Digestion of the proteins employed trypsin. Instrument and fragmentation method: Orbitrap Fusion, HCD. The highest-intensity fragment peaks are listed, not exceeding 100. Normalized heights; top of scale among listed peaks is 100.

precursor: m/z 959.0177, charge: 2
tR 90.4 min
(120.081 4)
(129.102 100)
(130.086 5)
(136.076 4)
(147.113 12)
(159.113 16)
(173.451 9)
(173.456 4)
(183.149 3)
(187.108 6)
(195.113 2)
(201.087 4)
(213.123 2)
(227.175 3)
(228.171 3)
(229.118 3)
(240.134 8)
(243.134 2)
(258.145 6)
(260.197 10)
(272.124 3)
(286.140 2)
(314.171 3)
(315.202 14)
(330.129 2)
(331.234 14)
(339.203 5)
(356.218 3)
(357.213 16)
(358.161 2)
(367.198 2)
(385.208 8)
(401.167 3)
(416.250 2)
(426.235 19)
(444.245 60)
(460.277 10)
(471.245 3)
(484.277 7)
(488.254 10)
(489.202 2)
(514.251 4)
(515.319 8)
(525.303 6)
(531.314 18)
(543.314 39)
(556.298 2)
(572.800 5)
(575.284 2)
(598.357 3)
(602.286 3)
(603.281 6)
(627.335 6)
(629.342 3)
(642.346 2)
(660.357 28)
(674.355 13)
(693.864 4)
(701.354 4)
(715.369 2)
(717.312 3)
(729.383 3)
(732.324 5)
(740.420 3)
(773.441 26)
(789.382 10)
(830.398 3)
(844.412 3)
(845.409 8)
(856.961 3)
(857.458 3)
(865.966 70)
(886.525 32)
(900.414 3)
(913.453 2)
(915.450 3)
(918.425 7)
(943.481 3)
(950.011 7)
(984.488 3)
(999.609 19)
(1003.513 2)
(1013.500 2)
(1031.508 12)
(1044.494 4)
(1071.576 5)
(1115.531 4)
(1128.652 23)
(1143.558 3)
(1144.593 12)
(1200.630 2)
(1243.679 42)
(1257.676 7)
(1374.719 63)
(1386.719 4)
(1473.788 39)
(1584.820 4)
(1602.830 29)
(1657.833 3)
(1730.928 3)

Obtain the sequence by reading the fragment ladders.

A precursor at m/z 959.0177 with charge 2+ means a neutral mass of 1916.021 Da.

With water plus a proton (19.018) as the starting point, the y ladder from the C-terminus reads:
y1 147.113: +128.095 = K
y2 260.197: +113.084 = L/I
y3 331.234: +71.037 = A
y4 460.277: +129.043 = E
y5 531.314: +71.037 = A
y6 660.357: +129.043 = E
y7 773.441: +113.084 = L/I
y8 886.525: +113.084 = L/I
y9 999.609: +113.084 = L/I
y10 1128.652: +129.043 = E
y11 1243.679: +115.027 = D
y12 1374.719: +131.040 = M
y13 1473.788: +99.069 = V
y14 1602.830: +129.042 = E
y15 1730.928: +128.098 = K
Delta (MH+ - last y): 186.10 = possibly S + V

Starting from a proton (1.007), the b series reads from the N-terminus:
b2 187.108: +186.101 = possibly S + V
b3 315.202: +128.094 = K
b4 444.245: +129.043 = E
b5 543.314: +99.069 = V
b6 674.355: +131.041 = M
b7 789.382: +115.027 = D
b8 918.425: +129.043 = E
b9 1031.508: +113.083 = L/I
b10 1144.593: +113.085 = L/I
b11 1257.676: +113.083 = L/I
b12 1386.719: +129.043 = E
b? 1657.833: +271.114 = possibly D + R
What remains between the final b ion and the whole peptide (MH+, less water)? 241.18 = possibly K + L/I

That gives (186.101 Da)KEVMDELLLEAEALK; these steps do not settle the rest. I and L are not distinguished.

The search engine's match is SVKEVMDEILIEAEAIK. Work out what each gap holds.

The gap of 186.101 is SV, calculated 186.100.
Its calculated mass is 1916.018 Da, and the precursor gives 1916.021.

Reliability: 0.99
Peak labels: y1 (147.113), y2 (260.197), y3 (331.234), y4 (460.277), y5 (531.314), y6 (660.357), y7 (773.441), y8 (886.525), y9 (999.609), y10 (1128.652), y11 (1243.679), y12 (1374.719), y13 (1473.788), y14 (1602.830), y15 (1730.928), y15++ (865.966), b2 (187.108), b3 (315.202), b4 (444.245), b5 (543.314), b6 (674.355), b7 (789.382), b8 (918.425), b9 (1031.508), b10 (1144.593), b10++ (572.800), b11 (1257.676), b11++ (629.342), b12 (1386.719), b12++ (693.864), b13++ (729.383), b15 (1657.833), y1-H2O (129.102), y1-NH3 (130.086), y6-H2O (642.346), y14-H2O (1584.820), y15-H2O++ (856.961), y15-NH3++ (857.458), b4-H2O (426.235), b5-H2O (525.303), b8-H2O (900.414), b9-H2O (1013.500), a2 (159.113), a4 (416.250), a5 (515.319), a9 (1003.513), parent-H2O++ (950.011), internal-EA (201.087), internal-IL (227.175), internal-VK (228.171), internal-EV (229.118), internal-KE-H2O (240.134), internal-EI (243.134), internal-KE (258.145), internal-AEA (272.124), internal-IEA (314.171), internal-EAE (330.129), internal-VKE-H2O (339.203), internal-EIL (356.218), internal-VKE (357.213), internal-DEI (358.161), internal-AEAI (385.208), internal-EAEA (401.167), internal-DEIL (471.245), internal-KEVM (488.254), internal-MDEI (489.202)